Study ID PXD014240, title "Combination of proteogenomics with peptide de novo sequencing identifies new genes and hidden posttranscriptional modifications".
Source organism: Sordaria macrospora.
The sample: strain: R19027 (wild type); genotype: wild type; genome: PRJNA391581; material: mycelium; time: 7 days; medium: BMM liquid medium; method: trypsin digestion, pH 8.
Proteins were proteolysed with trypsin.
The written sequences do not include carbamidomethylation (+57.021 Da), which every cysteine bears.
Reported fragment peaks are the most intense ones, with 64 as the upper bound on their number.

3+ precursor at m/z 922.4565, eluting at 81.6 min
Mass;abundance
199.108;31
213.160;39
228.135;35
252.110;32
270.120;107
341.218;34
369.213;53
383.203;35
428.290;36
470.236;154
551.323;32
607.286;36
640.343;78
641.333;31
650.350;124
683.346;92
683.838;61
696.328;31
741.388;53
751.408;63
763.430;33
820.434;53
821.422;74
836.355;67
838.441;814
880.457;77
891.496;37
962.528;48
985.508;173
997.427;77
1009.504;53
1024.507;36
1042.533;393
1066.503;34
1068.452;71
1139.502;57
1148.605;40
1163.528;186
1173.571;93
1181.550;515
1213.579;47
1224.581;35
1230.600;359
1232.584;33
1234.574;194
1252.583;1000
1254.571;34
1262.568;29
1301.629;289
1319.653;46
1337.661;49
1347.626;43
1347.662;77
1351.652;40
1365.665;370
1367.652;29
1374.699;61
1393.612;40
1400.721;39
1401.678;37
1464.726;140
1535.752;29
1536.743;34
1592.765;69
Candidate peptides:
* ALTGHTGLEEGDALVAGMGFPTGLSINH, 0.99
PTMs: none
Molecular formula: C120H189N33O40S
Theoretical neutral mass: 2764.3490 Da
Mass error: -0.5 ppm
Organism: Sordaria macrospora
Measured neutral mass: 2764.348 Da
Peptide ends: one end was not made by the enzyme
Residues whose order the peaks leave open: L2-L8, G23-L24, N27-H28
Matched peaks:
199.108,int(PT)
213.160,int(LV)
228.135,int(IN)
252.110,y2-H2O
270.120,y2
341.218,int(LVAG)
369.213,int(PTGL)
383.203,y3
470.236,y4
607.286,y12-NH3(2+)
640.343,y6
683.346,b14(2+)
741.388,y7
751.408,b8
820.434,y8-H2O
821.422,y8-NH3
838.441,y8
880.457,b9
985.508,y9
1009.504,b10
1024.507,y10-H2O
1042.533,y10
1066.503,b11
1163.528,b12-H2O
1173.571,y11
1181.550,b12
1213.579,y12-NH3
1224.581,a13
1230.600,y12
1234.574,b13-H2O
1252.583,b13
1301.629,y13
1337.661,a14
1347.662,y27(2+)
1365.665,b14
1400.721,y14
1464.726,b15
1535.752,b16
1536.743,b16 13C